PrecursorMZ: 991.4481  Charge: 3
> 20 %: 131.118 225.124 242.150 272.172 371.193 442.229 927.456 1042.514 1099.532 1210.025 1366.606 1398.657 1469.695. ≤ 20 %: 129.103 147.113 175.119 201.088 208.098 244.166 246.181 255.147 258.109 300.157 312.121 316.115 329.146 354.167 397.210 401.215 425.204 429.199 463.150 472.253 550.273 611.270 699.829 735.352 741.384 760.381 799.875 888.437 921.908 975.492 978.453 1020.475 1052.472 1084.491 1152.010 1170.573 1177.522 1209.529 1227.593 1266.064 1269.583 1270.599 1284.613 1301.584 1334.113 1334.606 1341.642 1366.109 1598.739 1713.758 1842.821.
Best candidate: LQEALDAEM(ox)LEDEAGGGGAGPGGAC(cam)KAEPR
Conf.: secure
Theoretical neutral mass: 2971.3288 Da; Share of listed intensity explained: 84%; Backbone bonds with an ion: 24 of 29; From protein: Heterogeneous nuclear ribonucleoprotein U-like protein 2 (HNRNPUL2, Q1KMD3); Residues: 33-62; Measured neutral mass: 2971.322 Da; Residues whose order the peaks leave open: L1-Q2, E8-M9, P21-G22, G23-A24, C25-K26
Fragment matches: y1 at 175.119; int. EA at 201.088; b2-17 at 225.124; b2 at 242.150; y2-17 at 255.147; int. QE at 258.109; y2 at 272.172; int. ALD at 300.157; int. DAE at 316.115; int. QEA at 329.146; b3-17 at 354.167; b3 at 371.193; y3 at 401.215; b4-17 at 425.204; int. EALD at 429.199; b4 at 442.229; int. DAEM(ox) at 463.150; y4 at 472.253; y11^2+ at 550.273; y16^2+ at 699.829; y17^2+ at 735.352; b7 at 741.384; y6 at 760.381; y18^2+ at 799.875; y8 at 888.437; y20^2+ at 921.908; y9-18 at 927.456; y21^2+ at 978.453; y10 at 1042.514; y11 at 1099.532; y24^2+ at 1152.010; y12 at 1170.573; y25-64^2+ at 1177.522; y25^2+ at 1209.529; y25^2+ isotope at 1210.025; y13 at 1227.593; y26^2+ at 1266.064; y27-64^2+ at 1269.583; y14 at 1284.613; y27^2+ at 1301.584; y28-64^2+ at 1334.113; y28-64^2+ isotope at 1334.606; y15 at 1341.642; y28^2+ at 1366.109; y16 at 1398.657; y17 at 1469.695; y18 at 1598.739; y19 at 1713.758; y20 at 1842.821

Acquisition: Organism: Homo sapiens. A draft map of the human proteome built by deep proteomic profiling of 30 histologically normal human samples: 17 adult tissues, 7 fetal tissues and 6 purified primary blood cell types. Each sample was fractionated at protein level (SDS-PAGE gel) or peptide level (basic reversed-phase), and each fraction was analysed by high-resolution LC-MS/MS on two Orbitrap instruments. The sample: clinical group: histologically normal; time: fetal; material: heart; extract: basic reversed-phase peptide fractionation; method: basic reversed-phase fractionation, LTQ Orbitrap Elite; fraction: 05. Peptides were generated by digestion with trypsin. Tandem mass spectra were obtained by HCD.